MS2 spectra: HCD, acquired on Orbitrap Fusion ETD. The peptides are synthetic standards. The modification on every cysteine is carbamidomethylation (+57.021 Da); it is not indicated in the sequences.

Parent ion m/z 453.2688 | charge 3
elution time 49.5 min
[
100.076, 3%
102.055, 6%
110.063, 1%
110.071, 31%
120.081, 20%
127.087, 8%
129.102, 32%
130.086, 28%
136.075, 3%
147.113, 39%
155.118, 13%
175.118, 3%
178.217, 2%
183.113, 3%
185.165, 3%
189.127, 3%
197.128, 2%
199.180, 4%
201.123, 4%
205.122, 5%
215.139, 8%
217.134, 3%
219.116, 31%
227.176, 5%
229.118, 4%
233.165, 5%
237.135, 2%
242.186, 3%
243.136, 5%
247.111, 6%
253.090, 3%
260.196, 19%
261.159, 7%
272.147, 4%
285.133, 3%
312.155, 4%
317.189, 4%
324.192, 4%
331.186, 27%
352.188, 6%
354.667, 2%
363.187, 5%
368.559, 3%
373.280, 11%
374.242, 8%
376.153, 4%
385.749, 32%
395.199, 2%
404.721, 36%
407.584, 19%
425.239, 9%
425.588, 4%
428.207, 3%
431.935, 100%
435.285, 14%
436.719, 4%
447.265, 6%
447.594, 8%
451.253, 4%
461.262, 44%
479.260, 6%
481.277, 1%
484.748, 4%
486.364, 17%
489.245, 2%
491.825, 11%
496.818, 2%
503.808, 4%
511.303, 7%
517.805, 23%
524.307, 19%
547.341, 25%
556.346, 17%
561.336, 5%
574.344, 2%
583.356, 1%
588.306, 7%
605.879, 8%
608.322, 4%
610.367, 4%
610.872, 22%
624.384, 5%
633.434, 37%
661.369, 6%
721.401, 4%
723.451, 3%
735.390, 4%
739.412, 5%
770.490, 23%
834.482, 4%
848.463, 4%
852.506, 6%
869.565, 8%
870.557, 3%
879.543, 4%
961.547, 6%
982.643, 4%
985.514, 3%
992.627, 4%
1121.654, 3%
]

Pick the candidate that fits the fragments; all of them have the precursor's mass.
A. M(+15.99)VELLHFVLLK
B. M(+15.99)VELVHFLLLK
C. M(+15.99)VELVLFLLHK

B. b and y ion matches: 13 for A, 19 for B and 15 for C.

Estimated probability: 0.99
Ions assigned:
y1: 147.113
y2: 260.196
y3: 373.280
y4: 486.364
y5: 633.434
y6: 770.490
y6^2: 385.749
y7: 869.565
y7^2: 435.285
y8: 982.643
y8^2: 491.825
y9^2: 556.346
y10^2: 605.879
b2: 247.111
b3: 376.153
b5: 588.306
b6^2: 363.187
b7^2: 436.719
b8: 985.514
y1-H2O: 129.102
y1-NH3: 130.086
y2-H2O: 242.186
y9-H2O^2: 547.341
b2-CH4SO: 183.113
b3-CH4SO: 312.155
b4-CH4SO: 425.239
b5-CH4SO: 524.307
b6-CH4SO: 661.369
a2: 219.116
p-CH4SO^3: 431.935
p-H2O^3: 447.265
p-NH3^3: 447.594
int LL-CO: 199.180
int VE-CO: 201.123
int EL-CO: 215.139
int LL: 227.176
int VE: 229.118
int FL-CO: 233.165
int VH: 237.135
int EL: 243.136
int FL: 261.159
int HF: 285.133
int FLL: 374.242
int ELVH: 479.260
int HFLL: 511.303
immonium E: 102.055
immonium H: 110.071
immonium F: 120.081
y7+i: 870.557